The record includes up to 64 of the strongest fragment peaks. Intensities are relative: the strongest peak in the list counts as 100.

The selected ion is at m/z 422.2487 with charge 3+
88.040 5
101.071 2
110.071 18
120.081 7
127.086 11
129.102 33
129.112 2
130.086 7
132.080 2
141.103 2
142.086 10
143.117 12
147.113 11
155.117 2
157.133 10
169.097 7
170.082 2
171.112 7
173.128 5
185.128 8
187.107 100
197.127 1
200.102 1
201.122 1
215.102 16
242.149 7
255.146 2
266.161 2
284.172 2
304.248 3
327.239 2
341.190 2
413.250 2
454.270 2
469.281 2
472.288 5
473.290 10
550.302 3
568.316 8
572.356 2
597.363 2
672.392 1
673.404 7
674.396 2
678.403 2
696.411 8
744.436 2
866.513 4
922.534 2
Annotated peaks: a2 187.107; y1-H2O 129.102; imm H 110.071; b2 215.102; int. GL-CO 143.117; y1 147.113; int. LA-CO 157.133; int. LA 185.128; y6 696.411; y5 568.316; int. LAG 242.149; y1-NH3 130.086; int. GL 171.112; a1 88.040; y8 866.513; y9++ 469.281; y3 341.190; y2 284.172; y4 454.270; y2-H2O 266.161; int. GLKN 413.250
First choice: DVLAGLKNIGHK
Match probability: 0.99
Modifications: none; Formula: C56H97N17O16; Calculated mass: 1263.7299 Da; Precursor mass error: -4.5 ppm; Intensity explained: 73%; Bonds covered: 9 of 11; Protein match: Scol-GGT (A0A646QER6); Neutral mass: 1263.724 Da

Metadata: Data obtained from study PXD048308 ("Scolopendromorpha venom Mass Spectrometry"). The sample: organism: Hemiscolopendra marginata; material: whole venom; extract: tryptic digest with spiked E. coli protein standards. Cleavage enzyme: trypsin. Data were collected on Q Exactive HF.